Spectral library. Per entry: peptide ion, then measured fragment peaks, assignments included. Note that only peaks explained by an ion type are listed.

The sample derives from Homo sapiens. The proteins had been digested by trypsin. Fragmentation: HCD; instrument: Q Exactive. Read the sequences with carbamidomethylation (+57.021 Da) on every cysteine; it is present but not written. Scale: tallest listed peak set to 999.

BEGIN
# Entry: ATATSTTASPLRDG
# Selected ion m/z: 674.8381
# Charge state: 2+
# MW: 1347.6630
mass/charge|norm. int.|label
145.0972|382|a_2+
155.0814|541|b_2-H2O+
171.0769|85|internal TS-H2O
173.0922|502|b_2+
185.0919|28|internal SP
189.0866|28|internal TS
226.1186|617|b_3-H2O+
238.1181|27|internal ASP-H2O
242.1134|130|internal ATS-H2O
244.1292|84|b_3+
256.1286|142|internal ASP
260.1248|18|internal ATS
274.1396|77|internal TAT
317.1830|24|a_4+
327.1671|174|b_4-H2O+
345.1777|156|b_4+
347.1653|111|y_3+
361.1742|20|internal TATS
367.2462|22|internal PLR
414.1978|134|b_5-H2O+
432.2090|28|b_5+
450.2335|34|y_9-H2O++
460.2534|20|y_4+
533.2513|17|b_6+
540.2795|123|y_5-NH3+
557.3047|631|y_5+
579.7917|27|y_12-H2O++
616.2972|21|b_7-H2O+
627.3107|21|y_6-NH3+
630.3099|18|y_13-H2O++
644.3361|779|y_6+
697.3700|18|y_7-H2O+
715.3732|850|y_7+
798.4114|63|y_8-H2O+
816.4219|835|y_8+
899.4600|28|y_9-H2O+
917.4689|730|y_9+
986.4952|71|y_10-H2O+
1004.5022|999|y_10+
1087.5398|30|y_11-H2O+
1105.5500|434|y_11+
1158.5725|25|y_12-H2O+
1176.5873|261|y_12+
END
Confidence: firm

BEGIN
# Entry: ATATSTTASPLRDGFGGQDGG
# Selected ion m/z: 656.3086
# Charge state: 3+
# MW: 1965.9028
mass/charge|norm. int.|label
145.0977|624|a_2+
155.0816|887|b_2-H2O+
173.0927|999|b_2+
226.1188|678|b_3-H2O+
230.0774|528|y_3-H2O+
242.1131|187|internal ATS-H2O
248.0880|341|y_3+
256.1292|284|internal ASP
260.1227|77|internal ATS
274.1403|94|internal TAT
301.1149|98|internal GQD
327.1672|213|b_4-H2O+
345.1777|246|b_4+
358.1346|243|y_4-H2O+
414.1953|168|b_5-H2O+
416.1449|81|y_5-NH3+
432.2095|78|b_5+
482.2758|71|internal PLRD
515.2513|276|b_6-H2O+
533.2568|96|b_6+
616.2965|167|b_7-H2O+
687.3263|144|b_8-H2O+
774.3657|77|b_9-H2O+
946.4531|94|b_20++
1175.5483|446|y_12+
1244.5659|87|y_13-H2O+
1262.5785|85|y_13+
1263.5847|101|y_13+ isotope
END
Confidence: firm